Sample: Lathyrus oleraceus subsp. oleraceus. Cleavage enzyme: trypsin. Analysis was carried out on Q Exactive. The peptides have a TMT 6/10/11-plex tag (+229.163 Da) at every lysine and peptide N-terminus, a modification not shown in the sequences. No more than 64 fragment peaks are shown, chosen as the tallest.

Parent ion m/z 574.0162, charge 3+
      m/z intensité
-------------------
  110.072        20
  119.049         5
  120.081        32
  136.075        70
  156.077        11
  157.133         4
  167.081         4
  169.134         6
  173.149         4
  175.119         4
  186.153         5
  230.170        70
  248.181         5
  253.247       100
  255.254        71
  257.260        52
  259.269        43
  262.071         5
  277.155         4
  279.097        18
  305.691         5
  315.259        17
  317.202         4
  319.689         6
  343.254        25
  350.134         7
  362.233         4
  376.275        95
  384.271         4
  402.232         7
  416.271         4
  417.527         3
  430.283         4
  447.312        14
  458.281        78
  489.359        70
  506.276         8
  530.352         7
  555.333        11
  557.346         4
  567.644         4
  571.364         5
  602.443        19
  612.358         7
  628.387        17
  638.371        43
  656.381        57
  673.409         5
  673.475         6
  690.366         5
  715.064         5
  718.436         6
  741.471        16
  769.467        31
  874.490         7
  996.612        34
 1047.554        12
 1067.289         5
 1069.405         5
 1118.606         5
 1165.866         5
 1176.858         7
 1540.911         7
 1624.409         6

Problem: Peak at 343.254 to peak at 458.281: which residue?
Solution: Subtraction gives 115.027, which matches the residue mass of aspartate (D) (115.027).

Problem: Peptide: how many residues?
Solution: Number of residues: 11.

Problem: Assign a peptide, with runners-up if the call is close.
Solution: LDPTIYDALIK 99%

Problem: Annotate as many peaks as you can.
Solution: [(136.08, "imm Y"), (230.17, "intact tag"), (277.16, "internal-IY"), (279.10, "internal-YD"), (315.26, "a1"), (343.25, "b1"), (350.13, "internal-YDA"), (376.28, "y1"), (430.28, "a2"), (458.28, "b2"), (489.36, "y2"), (555.33, "b3"), (602.44, "y3"), (628.39, "a4"), (638.37, "b4-H2O"), (656.38, "b4"), (673.48, "y4"), (741.47, "a5"), (769.47, "b5"), (1047.55, "b7")]

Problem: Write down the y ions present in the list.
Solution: y1, y2, y3 and y4.

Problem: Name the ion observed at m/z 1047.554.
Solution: m/z: 1047.554 | Ion: b7 | Description: the first 7 residues (LDPTIYD), charge 1+

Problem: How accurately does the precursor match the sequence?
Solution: m/z calculated: 574.0147. Resulting error: +2.5 ppm.

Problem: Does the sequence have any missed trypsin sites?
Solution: Missed sites: 0.